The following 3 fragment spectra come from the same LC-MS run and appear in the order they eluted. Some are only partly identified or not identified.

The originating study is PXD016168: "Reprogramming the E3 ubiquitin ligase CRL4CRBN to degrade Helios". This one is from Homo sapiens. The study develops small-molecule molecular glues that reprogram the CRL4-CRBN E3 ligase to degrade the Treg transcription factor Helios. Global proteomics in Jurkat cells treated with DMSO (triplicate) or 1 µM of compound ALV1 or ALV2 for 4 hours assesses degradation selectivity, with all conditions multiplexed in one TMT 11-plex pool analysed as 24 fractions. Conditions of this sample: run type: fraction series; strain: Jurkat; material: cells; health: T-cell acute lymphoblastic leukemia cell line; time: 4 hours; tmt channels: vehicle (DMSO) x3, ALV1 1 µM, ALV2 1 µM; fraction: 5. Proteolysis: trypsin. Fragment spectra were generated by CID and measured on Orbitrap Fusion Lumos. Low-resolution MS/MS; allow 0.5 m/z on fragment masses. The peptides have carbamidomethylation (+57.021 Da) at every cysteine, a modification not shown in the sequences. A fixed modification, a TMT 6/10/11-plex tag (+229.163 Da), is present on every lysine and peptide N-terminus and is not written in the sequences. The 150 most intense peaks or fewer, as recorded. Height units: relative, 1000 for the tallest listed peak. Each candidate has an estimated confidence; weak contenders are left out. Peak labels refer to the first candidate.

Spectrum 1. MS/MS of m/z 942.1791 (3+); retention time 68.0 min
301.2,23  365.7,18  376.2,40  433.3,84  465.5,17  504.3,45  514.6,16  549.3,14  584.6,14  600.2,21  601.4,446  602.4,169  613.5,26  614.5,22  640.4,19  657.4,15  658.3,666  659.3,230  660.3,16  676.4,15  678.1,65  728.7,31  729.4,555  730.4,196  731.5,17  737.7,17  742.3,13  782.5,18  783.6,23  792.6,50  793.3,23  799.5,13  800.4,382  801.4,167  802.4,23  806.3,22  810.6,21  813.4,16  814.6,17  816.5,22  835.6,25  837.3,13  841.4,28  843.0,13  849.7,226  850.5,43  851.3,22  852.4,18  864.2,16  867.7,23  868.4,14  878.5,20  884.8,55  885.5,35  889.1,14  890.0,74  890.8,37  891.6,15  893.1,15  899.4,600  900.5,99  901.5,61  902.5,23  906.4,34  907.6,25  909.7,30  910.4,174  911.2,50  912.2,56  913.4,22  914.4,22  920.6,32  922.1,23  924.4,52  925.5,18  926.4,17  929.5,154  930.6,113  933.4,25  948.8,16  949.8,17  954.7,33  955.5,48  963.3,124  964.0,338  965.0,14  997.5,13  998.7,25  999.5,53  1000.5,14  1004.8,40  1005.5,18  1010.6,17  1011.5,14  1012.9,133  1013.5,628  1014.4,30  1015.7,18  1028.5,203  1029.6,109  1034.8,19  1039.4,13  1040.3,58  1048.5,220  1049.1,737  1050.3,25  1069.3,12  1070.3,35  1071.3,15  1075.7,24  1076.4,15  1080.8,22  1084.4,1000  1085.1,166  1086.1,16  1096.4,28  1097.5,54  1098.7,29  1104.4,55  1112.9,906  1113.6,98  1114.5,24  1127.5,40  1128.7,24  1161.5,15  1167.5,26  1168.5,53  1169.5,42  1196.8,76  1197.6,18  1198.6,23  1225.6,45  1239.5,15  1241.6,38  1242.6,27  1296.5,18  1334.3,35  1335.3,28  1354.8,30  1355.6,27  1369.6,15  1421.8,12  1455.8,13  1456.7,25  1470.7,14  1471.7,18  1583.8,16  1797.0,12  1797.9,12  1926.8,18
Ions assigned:
301.2: y4(2+)
376.2: y1
433.3: y2
504.3: y3
601.4: y4
602.4: y4 isotope
658.3: y5
659.3: y5 isotope
729.4: y6 or b4
792.6: b13(2+)
800.4: y7
801.4: y7 isotope
816.5: b5
849.7: b14(2+)
899.4: y8
900.5: y8 isotope
929.5: b6
930.6: b6 isotope
963.3: b16(2+)
1013.5: b17(2+)
1028.5: y9
1029.6: y9 isotope
1048.5: b18(2+) or y20(2+)
1084.4: b19(2+)
1112.9: b20(2+)
1127.5: y10
1128.7: y10 isotope
1168.5: b9
1169.5: b9 isotope
1196.8: b22(2+)
1225.6: b10
1241.6: y11
1242.6: y11 isotope
1354.8: b11
1355.6: b11 isotope
1455.8: b12
1583.8: b13
Best match: RVEN(deam)SIPAAGETQNVEVAAGPAGK (favoured); else R(cit)VENSIPAAGETQNVEVAAGPAGK (outside chance)
The peaks do not settle the modification site.

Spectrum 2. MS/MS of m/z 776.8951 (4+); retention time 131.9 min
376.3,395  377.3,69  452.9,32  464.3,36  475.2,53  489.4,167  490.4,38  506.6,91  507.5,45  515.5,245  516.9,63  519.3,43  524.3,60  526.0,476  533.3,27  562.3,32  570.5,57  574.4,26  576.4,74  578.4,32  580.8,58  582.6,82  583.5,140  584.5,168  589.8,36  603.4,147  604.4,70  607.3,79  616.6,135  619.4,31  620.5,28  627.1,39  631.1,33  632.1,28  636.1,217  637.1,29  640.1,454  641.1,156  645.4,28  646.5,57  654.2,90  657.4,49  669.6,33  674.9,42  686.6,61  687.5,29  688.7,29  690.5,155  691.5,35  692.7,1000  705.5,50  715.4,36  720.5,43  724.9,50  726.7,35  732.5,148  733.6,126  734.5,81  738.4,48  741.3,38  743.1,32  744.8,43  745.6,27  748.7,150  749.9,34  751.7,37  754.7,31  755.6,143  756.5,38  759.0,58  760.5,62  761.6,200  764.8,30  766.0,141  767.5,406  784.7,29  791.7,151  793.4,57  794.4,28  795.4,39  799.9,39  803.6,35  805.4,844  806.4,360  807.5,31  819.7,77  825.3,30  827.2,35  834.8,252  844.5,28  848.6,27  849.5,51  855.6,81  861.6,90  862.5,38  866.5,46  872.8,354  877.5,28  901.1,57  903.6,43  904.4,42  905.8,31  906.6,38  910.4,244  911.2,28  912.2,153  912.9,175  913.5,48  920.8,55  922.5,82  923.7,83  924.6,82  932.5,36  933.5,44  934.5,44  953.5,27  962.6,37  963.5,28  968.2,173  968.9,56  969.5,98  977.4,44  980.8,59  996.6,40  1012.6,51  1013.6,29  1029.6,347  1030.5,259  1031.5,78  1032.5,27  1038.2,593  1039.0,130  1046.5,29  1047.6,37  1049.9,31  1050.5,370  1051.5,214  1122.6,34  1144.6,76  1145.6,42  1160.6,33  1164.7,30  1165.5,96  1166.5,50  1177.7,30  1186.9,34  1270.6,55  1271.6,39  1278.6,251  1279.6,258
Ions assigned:
376.3: y1
377.3: y1 isotope
464.3: b2
489.4: y2
490.4: y2 isotope
515.5: y7(2+)
584.5: b8(2+)
603.4: y3
604.4: y3 isotope
616.6: b14(3+)
654.2: b15(3+)
690.5: b4
691.5: b4 isotope
732.5: y4
748.7: b18(3+)
767.5: y18(3+)
791.7: b19(3+)
805.4: b5
806.4: b5 isotope
855.6: b13(2+)
861.6: y5
862.5: y5 isotope
872.8: b21(3+)
910.4: b22(3+)
912.9: y14(2+)
932.5: y6
1029.6: y7
1038.2: b16(2+)
1144.6: y8
1145.6: y8 isotope
Best match: SFPEDPQHLGEWGHLDPAEENLK as its M+1 isotope (secure)
Formula: C134[13C]8H209N33[15N]2O43; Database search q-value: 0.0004

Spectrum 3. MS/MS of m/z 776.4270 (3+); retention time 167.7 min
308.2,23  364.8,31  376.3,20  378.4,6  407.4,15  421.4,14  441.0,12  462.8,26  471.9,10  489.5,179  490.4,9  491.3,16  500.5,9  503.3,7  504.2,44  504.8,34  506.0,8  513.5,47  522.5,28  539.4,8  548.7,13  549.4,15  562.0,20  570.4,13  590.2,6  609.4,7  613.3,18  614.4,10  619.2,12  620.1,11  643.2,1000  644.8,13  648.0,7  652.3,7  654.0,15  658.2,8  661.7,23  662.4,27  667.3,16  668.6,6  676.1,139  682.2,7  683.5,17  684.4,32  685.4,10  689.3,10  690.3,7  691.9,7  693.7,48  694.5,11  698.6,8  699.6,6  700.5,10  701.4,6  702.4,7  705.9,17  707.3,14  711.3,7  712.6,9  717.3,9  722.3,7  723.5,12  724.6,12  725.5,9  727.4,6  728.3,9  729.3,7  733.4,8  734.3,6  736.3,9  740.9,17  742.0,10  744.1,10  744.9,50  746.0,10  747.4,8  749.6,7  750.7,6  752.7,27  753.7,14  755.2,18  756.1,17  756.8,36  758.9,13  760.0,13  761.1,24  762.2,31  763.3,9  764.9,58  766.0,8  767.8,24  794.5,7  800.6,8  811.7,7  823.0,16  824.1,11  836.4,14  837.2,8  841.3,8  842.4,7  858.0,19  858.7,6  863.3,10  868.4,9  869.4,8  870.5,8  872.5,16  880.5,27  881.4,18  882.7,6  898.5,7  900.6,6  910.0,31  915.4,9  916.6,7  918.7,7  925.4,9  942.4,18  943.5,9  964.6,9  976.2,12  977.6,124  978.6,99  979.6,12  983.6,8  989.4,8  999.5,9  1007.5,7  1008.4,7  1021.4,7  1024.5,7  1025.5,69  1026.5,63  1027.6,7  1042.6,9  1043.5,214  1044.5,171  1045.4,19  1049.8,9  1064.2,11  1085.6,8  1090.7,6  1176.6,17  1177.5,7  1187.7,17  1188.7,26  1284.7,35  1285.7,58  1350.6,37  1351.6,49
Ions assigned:
364.8: b4(2+)
489.5: y9(2+)
643.2: y12(2+)
676.1: b10(2+)
880.5: y8
881.4: y8 isotope
977.6: y9
1025.5: b7-H2O
1043.5: b7
1044.5: b7 isotope
1284.7: y12
1350.6: b10
Best match: N(deam)HMDITTPPLPPVAPEVLR (probable)
Formula: C102[13C]4H172N25[15N]O30S; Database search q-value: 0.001